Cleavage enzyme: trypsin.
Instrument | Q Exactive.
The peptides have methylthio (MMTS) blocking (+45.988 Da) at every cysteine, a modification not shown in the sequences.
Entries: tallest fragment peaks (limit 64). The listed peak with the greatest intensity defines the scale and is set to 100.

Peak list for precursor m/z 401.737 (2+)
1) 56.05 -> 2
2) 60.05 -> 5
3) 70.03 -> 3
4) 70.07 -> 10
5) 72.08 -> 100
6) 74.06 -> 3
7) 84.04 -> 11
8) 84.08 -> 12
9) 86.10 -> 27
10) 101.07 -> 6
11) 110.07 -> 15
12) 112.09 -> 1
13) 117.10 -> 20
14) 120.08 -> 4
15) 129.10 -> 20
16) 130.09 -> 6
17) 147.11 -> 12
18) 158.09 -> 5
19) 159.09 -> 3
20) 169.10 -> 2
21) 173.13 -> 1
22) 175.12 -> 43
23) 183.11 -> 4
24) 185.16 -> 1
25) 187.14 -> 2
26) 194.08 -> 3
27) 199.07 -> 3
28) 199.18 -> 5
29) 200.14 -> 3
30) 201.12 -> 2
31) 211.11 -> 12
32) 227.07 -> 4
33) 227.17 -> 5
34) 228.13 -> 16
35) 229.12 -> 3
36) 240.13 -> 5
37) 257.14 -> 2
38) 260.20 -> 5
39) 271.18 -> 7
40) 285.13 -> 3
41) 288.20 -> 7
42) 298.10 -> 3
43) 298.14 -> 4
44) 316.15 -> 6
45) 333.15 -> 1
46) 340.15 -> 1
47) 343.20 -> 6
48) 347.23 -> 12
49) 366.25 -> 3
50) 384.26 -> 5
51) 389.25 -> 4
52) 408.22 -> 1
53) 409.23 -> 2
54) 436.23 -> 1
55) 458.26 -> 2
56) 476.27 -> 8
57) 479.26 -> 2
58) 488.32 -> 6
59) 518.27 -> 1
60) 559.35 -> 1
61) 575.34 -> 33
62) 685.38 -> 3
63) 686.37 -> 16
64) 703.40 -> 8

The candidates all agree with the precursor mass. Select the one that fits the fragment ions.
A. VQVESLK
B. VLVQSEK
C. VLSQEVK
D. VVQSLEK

Which one? A, VQVESLK. Ion types: b and y; matched: 7 for A, 2 for B, 2 for C and 3 for D.

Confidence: 0.99
Fragment matches:
* 147.11 = y1+ +K
* 260.20 = y2+ +L
* 347.23 = y3+ +S
* 476.27 = y4+ +E
* 575.34 = y5+ +V
* 703.40 = y6+ +Q
* 228.13 = b2+ +VQ
* 129.10 = y1-H2O+
* 130.09 = y1-NH3+
* 458.26 = y4-H2O+
* 685.38 = y6-H2O+
* 686.37 = y6-NH3+
* 343.20 = y6-H2O++
* 211.11 = b2-NH3+
* 200.14 = a2+
* 173.13 = internal SL-CO
* 183.11 = internal SL-H2O
* 201.12 = internal SL
* 229.12 = internal VE
* 298.14 = internal VES-H2O
* 316.15 = internal VES
* 60.05 = Imm-S
* 72.08 = Imm-V
* 84.04 = Imm-E-H2O
* 84.08 = Imm-K-NH3
* 86.10 = Imm-L/I
* 101.07 = Imm-Q